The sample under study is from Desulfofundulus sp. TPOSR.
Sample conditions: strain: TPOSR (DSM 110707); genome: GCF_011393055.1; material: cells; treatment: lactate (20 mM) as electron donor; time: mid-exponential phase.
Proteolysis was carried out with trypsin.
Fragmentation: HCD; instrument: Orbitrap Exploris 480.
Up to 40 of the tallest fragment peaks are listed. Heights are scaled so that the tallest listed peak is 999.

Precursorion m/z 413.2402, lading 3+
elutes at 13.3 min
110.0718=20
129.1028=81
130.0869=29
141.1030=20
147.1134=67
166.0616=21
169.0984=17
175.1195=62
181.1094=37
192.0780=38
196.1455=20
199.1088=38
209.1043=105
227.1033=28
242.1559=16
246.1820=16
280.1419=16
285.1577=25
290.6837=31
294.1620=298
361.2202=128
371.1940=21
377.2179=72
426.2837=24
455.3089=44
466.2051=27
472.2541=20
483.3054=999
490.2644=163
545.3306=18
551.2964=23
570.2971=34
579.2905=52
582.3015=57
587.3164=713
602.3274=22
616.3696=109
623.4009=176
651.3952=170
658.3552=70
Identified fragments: -
Candidate: none found
Observed mass: 1236.699 Da